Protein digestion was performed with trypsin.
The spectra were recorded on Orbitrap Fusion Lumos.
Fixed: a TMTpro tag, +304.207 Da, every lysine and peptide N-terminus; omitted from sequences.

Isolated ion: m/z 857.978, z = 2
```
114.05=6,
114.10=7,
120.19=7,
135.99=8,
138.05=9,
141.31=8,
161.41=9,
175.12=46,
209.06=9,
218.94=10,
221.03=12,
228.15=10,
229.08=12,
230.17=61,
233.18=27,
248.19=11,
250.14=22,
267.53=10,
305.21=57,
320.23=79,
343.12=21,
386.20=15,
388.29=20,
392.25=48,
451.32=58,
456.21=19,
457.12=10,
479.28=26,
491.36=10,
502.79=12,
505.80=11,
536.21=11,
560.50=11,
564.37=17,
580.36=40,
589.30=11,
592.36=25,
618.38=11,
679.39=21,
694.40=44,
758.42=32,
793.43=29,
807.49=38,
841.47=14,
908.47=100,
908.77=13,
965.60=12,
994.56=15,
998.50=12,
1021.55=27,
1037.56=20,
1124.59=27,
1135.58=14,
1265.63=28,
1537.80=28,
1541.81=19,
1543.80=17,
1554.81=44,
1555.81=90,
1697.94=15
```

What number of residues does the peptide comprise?
The peptide has 10 residues.

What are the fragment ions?
y1+ = 451.32; y2+ = 580.36; y3+ = 694.40; y4+ = 807.49; b1+ = 392.25; b2+ = 479.28; b3+ = 592.36; b4+ = 679.39; b5+ = 793.43; b6+ = 908.47; b7+ = 1021.55; a3+ = 564.37; whole tag = 305.21

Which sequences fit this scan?
SSLSNDINEK - high

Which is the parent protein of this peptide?
Uveal autoantigen with coiled-coil domains and ankyrin repeats (Uaca, Q8CGB3), residues 642 to 651.

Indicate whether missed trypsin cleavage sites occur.
Count: 0.

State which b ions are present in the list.
b1, b2, b3, b4, b5, b6 and b7.

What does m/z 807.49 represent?
At m/z 807.49: y4+, corresponding to the last 4 residues (INEK), charge 1+.